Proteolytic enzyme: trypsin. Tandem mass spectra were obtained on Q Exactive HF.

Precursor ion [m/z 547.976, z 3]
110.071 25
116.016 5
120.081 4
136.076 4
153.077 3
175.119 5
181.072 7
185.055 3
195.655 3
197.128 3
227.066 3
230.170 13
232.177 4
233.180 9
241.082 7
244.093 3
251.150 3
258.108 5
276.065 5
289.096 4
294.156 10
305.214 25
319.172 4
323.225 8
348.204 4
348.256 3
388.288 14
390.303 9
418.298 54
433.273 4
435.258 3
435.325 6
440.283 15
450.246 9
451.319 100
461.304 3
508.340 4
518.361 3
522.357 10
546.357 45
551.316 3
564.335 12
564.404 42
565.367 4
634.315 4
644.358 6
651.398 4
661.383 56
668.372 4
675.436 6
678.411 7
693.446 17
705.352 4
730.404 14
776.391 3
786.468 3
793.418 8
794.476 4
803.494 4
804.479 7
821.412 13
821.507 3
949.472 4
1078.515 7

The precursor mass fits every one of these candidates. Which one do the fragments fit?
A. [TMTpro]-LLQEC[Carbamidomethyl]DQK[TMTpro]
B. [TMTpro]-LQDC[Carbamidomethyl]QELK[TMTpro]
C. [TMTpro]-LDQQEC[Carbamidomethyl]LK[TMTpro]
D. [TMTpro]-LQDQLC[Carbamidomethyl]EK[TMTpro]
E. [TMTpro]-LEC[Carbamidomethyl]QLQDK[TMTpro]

Option B: [TMTpro]-LQDC[Carbamidomethyl]QELK[TMTpro].

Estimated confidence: 0.99
Explained peaks: int QD 244.093, int QE 258.108, int DC[Carbamidomethyl] 276.065, int C[Carbamidomethyl]Q 289.096, whole tag 305.214, a1 390.303, b1 418.298, y1 451.319, a2 518.361, b2 546.357, y2 564.404, b3-NH3 644.358, b3 661.383, y3-H2O 675.436, y3 693.446, a4 793.418, y4-H2O 803.494, y4-NH3 804.479, b4 821.412, y4 821.507, b5 949.472, b6 1078.515